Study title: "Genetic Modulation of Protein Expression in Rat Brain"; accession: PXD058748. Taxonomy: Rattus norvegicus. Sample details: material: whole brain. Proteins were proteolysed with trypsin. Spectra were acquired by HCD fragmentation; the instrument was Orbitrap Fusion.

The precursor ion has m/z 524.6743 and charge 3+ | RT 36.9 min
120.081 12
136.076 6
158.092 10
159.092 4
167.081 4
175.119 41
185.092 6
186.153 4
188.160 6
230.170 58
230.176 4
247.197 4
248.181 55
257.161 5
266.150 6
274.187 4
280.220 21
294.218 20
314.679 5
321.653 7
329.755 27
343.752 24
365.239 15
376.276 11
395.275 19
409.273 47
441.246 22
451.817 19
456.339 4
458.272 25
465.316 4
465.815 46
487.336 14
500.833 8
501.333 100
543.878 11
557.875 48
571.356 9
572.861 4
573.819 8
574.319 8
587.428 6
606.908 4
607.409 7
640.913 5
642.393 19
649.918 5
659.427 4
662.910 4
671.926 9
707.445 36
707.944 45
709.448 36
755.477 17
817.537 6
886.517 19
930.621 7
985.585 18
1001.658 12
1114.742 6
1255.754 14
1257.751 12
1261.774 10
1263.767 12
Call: (tmt)-K(tmt)VMLALPSVR (0.99)
Mods: a TMT 6/10/11-plex tag on the N-terminus and a TMT 6/10/11-plex tag on K1; Chemical formula: C66[13C]8H132N16[15N]2O16S; Calculated monoisotopic mass: 1570.9998 Da; Precursor mass error: +0.8 ppm; Bond coverage: 8 of 9; Stretches of unproven order: P7-S8
Peak assignments: 158.092: y1-NH3 | 167.081: int. PS-H2O | 175.119: y1 | 185.092: int. PS | 230.170: cleaved tag | 257.161: y2-NH3 | 274.187: y2 | 294.218: b1²⁺ | 343.752: b2²⁺ | 409.273: b3²⁺ | 441.246: y4-NH3 | 458.272: y4 | 465.815: b4²⁺ | 501.333: b5²⁺ | 557.875: b6²⁺ | 571.356: y5 | 587.428: b1 | 640.913: b8-H2O²⁺ | 642.393: y6 | 649.918: b8²⁺ | 755.477: y7 | 817.537: b3 | 886.517: y8 | 930.621: b4 | 985.585: y9 | 1001.658: b5 | 1114.742: b6